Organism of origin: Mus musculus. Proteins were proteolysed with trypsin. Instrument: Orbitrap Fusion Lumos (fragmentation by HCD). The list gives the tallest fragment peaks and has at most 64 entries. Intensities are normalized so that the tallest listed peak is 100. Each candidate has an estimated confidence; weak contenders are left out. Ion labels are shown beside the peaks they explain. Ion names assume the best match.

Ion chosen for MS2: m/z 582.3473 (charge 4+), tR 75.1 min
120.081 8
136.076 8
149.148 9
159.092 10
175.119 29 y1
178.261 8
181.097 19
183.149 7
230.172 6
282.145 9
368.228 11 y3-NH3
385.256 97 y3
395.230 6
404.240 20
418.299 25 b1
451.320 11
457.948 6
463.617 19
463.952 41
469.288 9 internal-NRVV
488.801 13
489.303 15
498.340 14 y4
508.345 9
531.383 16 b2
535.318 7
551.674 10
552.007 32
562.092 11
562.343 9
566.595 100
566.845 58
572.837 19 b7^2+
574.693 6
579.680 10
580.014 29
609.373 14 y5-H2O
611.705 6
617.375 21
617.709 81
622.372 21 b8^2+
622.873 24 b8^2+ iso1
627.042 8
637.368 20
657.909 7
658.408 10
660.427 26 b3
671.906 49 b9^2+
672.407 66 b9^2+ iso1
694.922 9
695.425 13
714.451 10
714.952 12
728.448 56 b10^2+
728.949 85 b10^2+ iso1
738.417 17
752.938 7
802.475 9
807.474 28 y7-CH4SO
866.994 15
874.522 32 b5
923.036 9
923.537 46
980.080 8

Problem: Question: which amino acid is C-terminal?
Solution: That is arginine (R).

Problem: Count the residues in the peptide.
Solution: It has 17 residues.

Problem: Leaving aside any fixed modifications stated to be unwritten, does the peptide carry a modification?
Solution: Yes, namely a TMTpro tag on the N-terminus and oxidation on M12.

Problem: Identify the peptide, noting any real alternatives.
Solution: [+304.2071]-LLEVDNRVVLPM[+15.9949]ELPIR (90%)

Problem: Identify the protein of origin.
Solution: Cytochrome c oxidase subunit 2 (Mtco2, P00405), residues 135 to 151; it is shared, with other genes numbering 1.

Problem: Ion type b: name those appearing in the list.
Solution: b1, b2, b3, b5, b7, b8, b9 and b10.

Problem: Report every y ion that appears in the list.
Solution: y1, y3 and y4.